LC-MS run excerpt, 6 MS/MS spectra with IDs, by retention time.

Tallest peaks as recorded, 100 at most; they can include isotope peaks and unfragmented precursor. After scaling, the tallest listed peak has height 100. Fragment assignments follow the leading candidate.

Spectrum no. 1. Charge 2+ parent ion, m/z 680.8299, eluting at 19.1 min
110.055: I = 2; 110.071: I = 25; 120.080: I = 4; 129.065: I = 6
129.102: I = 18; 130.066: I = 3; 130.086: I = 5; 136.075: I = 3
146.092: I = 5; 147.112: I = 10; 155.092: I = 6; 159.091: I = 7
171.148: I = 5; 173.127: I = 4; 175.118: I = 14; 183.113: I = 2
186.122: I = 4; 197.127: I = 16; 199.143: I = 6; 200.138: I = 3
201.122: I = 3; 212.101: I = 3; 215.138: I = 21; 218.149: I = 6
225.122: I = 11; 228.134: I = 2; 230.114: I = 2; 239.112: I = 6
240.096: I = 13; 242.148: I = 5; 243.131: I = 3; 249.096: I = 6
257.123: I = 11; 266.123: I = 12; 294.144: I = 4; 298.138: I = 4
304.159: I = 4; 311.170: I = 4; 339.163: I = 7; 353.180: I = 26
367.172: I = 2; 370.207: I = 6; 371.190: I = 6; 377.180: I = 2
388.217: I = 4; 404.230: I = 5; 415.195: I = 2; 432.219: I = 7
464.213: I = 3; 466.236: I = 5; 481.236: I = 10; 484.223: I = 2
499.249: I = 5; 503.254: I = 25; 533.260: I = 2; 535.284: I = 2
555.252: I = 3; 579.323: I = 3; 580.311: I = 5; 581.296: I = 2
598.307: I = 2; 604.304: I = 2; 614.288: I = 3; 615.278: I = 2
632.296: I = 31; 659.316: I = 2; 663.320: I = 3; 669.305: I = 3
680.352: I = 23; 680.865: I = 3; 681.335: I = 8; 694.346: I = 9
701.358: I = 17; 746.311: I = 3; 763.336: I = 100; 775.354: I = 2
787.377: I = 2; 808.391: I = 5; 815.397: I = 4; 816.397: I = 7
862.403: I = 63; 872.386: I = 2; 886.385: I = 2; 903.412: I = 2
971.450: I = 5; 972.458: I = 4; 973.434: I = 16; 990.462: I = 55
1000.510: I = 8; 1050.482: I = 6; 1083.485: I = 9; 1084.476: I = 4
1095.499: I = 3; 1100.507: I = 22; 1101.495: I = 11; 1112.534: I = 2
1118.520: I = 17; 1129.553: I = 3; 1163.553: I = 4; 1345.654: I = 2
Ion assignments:
175.118,y1
200.138,internal QV-CO
215.138,a2
225.122,b2-H2O
228.134,internal QV
242.148,internal LQ
243.131,b2
257.123,internal QQ
304.159,y2
353.180,b3-H2O
370.207,internal LQQ
371.190,b3
415.195,y3-NH3
432.219,y3
481.236,b4-H2O
499.249,b4
503.254,y4
580.311,b5-H2O
614.288,y5-H2O
632.296,y5
746.311,y6-NH3
763.336,y6
862.403,y7
973.434,y8-NH3
990.462,y8
1100.507,y9-H2O
1101.495,y9-NH3
1118.520,y9
Proposed peptide: ELQQVMEAQER, 0.99
Elemental formula: C55H93N17O21S
Calculated monoisotopic mass: 1359.6453 Da
Precursor error: -0.0 ppm
Cleavages seen: 9 of 10
Protein: Guanylate-binding protein 7 (Gbp7, Q91Z40)
Protein's organism: Mus musculus
Residues the ladder does not order: E1-L2

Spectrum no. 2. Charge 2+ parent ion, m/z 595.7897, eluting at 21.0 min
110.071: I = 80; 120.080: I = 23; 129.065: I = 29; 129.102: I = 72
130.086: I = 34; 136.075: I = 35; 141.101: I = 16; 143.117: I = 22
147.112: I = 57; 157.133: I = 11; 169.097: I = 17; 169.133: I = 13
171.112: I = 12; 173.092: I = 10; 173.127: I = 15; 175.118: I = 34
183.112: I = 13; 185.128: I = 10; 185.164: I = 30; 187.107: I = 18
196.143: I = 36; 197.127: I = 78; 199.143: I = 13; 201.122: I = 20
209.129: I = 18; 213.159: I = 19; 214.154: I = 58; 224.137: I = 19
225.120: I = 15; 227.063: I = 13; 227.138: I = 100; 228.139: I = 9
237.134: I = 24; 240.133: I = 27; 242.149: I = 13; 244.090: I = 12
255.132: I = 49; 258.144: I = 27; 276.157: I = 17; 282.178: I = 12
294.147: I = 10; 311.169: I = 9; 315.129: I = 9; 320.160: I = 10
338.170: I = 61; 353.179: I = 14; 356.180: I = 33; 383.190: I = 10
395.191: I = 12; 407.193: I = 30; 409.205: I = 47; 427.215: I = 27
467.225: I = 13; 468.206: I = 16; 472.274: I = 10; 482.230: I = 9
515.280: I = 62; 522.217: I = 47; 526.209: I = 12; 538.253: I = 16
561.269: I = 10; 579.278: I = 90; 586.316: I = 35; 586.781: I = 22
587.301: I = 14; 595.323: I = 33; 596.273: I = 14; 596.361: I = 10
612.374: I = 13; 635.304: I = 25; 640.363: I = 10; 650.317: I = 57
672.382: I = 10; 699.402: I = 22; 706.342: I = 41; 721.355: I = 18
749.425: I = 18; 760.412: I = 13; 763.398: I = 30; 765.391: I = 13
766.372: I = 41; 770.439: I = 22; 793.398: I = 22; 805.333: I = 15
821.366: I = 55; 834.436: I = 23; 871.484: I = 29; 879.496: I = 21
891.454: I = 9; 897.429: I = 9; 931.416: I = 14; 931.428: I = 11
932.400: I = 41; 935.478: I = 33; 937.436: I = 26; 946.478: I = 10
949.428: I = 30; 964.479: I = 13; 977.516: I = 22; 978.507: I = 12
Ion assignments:
129.102,y1-H2O
130.086,y1-NH3
147.112,y1
214.154,a2
224.137,b2-H2O
225.120,b2-NH3
242.149,b2
258.144,y2-H2O
276.157,y2
315.129,internal QDA
353.179,b3-NH3
407.193,y3
467.225,b4-H2O
468.206,b4-NH3
522.217,y4
538.253,b5-H2O
586.781,prec-H2O(2+)
635.304,y5
706.342,y6
766.372,b7-H2O
821.366,y7
931.416,y8-H2O
932.400,y8-NH3
949.428,y8
Proposed peptide: QIQDAIDMEK, 0.99
Elemental formula: C49H83N13O19S
Calculated monoisotopic mass: 1189.5649 Da
Precursor error: -0.0 ppm
Cleavages seen: 8 of 9
Protein: ATP synthase peripheral stalk subunit b, mitochondrial (Atp5pb, Q9CQQ7)
Protein's organism: Mus musculus
Residues the ladder does not order: Q1-I2

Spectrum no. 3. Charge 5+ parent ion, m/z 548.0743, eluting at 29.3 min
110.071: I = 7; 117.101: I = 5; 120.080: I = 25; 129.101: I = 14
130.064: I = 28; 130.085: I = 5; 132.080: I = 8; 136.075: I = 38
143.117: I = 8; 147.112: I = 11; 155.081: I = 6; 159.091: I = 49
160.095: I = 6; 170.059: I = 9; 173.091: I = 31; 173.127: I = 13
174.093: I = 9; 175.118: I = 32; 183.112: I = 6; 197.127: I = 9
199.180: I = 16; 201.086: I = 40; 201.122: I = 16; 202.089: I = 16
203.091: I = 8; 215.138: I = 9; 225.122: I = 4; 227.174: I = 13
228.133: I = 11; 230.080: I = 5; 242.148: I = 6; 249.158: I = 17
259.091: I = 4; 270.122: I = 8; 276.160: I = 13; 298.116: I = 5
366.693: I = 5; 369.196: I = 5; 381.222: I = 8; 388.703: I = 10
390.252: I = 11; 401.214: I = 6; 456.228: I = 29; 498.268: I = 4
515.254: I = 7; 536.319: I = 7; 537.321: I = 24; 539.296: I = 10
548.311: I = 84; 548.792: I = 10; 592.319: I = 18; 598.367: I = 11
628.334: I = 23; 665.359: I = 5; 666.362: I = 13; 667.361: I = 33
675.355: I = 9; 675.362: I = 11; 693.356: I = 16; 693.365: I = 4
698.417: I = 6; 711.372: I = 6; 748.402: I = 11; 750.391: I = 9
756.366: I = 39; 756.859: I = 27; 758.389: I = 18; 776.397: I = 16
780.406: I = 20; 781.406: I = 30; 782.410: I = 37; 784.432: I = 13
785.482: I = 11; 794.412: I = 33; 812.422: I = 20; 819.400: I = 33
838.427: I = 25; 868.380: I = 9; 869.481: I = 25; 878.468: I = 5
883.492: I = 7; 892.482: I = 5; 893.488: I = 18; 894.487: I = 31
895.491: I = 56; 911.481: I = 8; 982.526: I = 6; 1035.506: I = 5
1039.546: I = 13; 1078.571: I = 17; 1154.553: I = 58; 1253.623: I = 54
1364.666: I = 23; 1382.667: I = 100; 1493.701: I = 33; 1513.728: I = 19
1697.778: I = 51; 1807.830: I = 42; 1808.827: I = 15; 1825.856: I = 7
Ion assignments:
110.071,imm H
159.091,imm W
160.095,imm W 13C
173.127,internal TV-CO
175.118,y1
183.112,internal TV-H2O
201.122,internal TV
215.138,a2
225.122,b2-H2O
228.133,internal VQ
259.091,internal EE
369.196,y3
381.222,b3-H2O
456.228,y4
515.254,internal TVQW
592.319,b5-H2O
693.365,b6-H2O
711.372,b6
756.366,y12(2+)
794.412,b7-H2O
812.422,b7
838.427,y7
883.492,a8
893.488,b8-H2O
911.481,b8
1039.546,b9
1154.553,y9
1253.623,y10
1364.666,y11-H2O
1382.667,y11
1493.701,y12-H2O
1697.778,y13
1807.830,y14-H2O
1808.827,y14-H2O 13C
1825.856,y14
Proposed peptide: EIRPNTTVQWEEVC(+57.02)RPWVSGHR, 0.99
Elemental formula: C119H182N38O35S
Calculated monoisotopic mass: 2735.3351 Da
Precursor error: +0.0 ppm
Cleavages seen: 12 of 21
Protein: Coagulation factor XIII A chain (F13a1, Q8BH61)
Protein's organism: Mus musculus
Residues the ladder does not order: E1-T6, C14-R15, P16-V18, G20-H21

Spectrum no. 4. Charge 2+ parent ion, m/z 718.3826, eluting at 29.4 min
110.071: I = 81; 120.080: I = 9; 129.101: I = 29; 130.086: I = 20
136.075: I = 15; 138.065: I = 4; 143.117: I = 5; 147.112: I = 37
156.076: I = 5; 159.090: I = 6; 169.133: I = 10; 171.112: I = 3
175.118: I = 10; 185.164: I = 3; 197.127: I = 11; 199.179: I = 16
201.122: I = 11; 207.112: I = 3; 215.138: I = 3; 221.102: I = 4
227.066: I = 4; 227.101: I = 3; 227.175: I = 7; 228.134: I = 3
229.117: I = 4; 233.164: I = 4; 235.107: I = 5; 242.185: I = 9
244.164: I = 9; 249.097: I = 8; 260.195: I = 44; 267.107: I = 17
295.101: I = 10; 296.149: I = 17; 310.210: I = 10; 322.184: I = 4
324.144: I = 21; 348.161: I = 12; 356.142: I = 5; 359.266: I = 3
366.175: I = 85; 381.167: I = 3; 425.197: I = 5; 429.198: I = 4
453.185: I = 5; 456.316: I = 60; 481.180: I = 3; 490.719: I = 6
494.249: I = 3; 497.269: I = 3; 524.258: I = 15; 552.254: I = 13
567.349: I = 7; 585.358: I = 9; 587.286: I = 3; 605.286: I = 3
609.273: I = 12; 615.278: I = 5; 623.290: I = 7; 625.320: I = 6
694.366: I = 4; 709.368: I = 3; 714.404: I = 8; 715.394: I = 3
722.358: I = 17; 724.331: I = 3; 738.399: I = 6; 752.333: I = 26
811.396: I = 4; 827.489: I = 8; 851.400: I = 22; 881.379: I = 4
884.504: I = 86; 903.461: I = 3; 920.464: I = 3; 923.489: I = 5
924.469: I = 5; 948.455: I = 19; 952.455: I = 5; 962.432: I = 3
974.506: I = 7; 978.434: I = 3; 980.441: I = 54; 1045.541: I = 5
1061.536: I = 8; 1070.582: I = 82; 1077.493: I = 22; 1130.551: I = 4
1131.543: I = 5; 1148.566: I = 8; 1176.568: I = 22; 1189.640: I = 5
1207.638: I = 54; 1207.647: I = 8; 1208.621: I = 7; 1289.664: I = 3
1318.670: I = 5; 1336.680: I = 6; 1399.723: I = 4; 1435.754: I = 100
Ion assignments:
110.071,imm H
129.101,y1-H2O
130.086,y1-NH3
143.117,internal GL-CO
147.112,y1
159.090,imm W
169.133,internal PV-CO
171.112,internal GL
197.127,internal PV
201.122,a2
227.101,internal EP
229.117,b2
242.185,y2-H2O
249.097,internal EH-H2O
260.195,y2
267.107,internal EH
296.149,internal HW-CO
310.210,internal PVL
324.144,internal HW
348.161,b3-H2O
356.142,internal EEP
359.266,y3
366.175,b3
381.167,internal HWG
429.198,internal GLEE
453.185,internal EHW
456.316,y4
490.719,b8(2+)
494.249,internal HWGL
524.258,a4
552.254,b4
567.349,y5-H2O
585.358,y5
609.273,b5
694.366,a6
709.368,prec-H2O(2+)
714.404,y6
722.358,b6
827.489,y7
851.400,b7
884.504,y8
962.432,b8-H2O
980.441,b8
1070.582,y9
1077.493,b9
1148.566,a10
1176.568,b10
1189.640,y10-H2O
1207.647,y10
1318.670,y11-H2O
1336.680,y11
1435.754,prec
Proposed peptide: VEHWGLEEPVLK, 0.99
Elemental formula: C67H102N16O19
Calculated monoisotopic mass: 1434.7507 Da
Precursor error: -0.0 ppm
Cleavages seen: 11 of 11
Residues the ladder does not order: none

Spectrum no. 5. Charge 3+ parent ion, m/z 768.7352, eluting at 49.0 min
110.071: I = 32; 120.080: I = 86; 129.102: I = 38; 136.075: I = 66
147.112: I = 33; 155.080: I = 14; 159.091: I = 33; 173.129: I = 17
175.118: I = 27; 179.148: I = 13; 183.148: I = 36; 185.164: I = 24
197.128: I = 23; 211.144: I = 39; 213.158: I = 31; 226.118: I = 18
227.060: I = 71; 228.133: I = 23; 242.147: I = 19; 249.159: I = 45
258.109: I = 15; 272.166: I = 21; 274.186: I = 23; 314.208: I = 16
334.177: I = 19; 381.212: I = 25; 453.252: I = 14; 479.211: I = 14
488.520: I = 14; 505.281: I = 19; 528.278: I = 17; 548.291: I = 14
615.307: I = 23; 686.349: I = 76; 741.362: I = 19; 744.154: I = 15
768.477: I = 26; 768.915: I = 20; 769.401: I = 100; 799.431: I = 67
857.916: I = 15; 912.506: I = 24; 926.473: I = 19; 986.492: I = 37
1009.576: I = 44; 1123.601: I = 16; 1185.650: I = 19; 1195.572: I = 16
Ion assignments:
120.080,imm F
129.102,y1-H2O
136.075,imm Y
147.112,y1
183.148,internal PL-CO
211.144,internal PL
228.133,internal LN
242.147,internal LQ
249.159,a2
334.177,b3
381.212,y3
505.281,y9(2+)
528.278,y4
615.307,y5
686.349,y6
799.431,y7
912.506,y8
1009.576,y9
1123.601,y10
Proposed peptide: LYGFLQSGDSLNPLLASFFSK, 0.99
Elemental formula: C109H162N24O31
Calculated monoisotopic mass: 2303.1838 Da
Precursor error: -0.0 ppm
Cleavages seen: 10 of 20
Protein: Serine/threonine-protein phosphatase 6 regulatory subunit 1 (Ppp6r1, Q7TSI3)
Protein's organism: Mus musculus
Residues the ladder does not order: L1-G3, F4-L11, F19-S20

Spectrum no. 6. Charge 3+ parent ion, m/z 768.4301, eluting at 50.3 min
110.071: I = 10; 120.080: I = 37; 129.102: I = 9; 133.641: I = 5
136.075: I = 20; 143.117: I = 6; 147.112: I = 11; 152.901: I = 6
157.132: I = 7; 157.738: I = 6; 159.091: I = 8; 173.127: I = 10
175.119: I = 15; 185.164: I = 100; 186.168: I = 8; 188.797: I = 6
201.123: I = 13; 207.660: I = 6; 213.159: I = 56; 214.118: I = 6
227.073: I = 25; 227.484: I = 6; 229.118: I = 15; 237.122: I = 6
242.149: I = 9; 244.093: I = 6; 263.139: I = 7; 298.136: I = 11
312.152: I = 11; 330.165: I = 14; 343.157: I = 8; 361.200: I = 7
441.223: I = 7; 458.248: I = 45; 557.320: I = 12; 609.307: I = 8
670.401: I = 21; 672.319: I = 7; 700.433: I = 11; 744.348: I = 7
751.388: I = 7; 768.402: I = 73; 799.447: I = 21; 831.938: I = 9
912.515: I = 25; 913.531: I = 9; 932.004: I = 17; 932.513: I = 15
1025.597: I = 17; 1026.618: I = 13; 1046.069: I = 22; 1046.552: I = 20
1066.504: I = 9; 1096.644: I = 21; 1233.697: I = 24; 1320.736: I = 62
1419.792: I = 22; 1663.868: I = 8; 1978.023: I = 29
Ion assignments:
110.071,imm H
159.091,imm W
173.127,internal TV-CO
175.119,y1
185.164,a2
186.168,a2 13C
201.123,internal TV
213.159,b2
214.118,internal VN
229.118,internal LD
244.093,internal NE
312.152,internal LDT-H2O
330.165,internal LDT
343.157,internal VNE
361.200,y2
441.223,y3-NH3
458.248,y3
557.320,y4
670.401,y5
799.447,y6
831.938,y14(2+)
912.515,y7
932.004,y16(2+)
932.513,y16(2+) 13C
1025.597,y8
1046.069,y18(2+)
1096.644,y9
1233.697,y10
1320.736,y11
1419.792,y12
1978.023,y17
Proposed peptide: LVLDTVNEVSHALLELVPWR, 0.99
Elemental formula: C106H171N27O30
Calculated monoisotopic mass: 2302.2685 Da
Precursor error: -0.0 ppm
Cleavages seen: 16 of 19
Protein: Microtubule-actin cross-linking factor 1, isoforms 6/7 (Macf1, Q69ZZ9)
Protein's organism: Mus musculus
Residues the ladder does not order: L1-V2, T5-V6, N7-E8

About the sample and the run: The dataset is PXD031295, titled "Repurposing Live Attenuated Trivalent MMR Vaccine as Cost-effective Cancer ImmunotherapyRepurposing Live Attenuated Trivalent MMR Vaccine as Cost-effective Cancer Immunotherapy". Sample: Mus musculus. The sample: strain: Hepa 1-6 syngeneic tumor; material: tumor tissue, formalin-fixed paraffin-embedded. Enzyme: trypsin. Acquired on Orbitrap Exploris 480.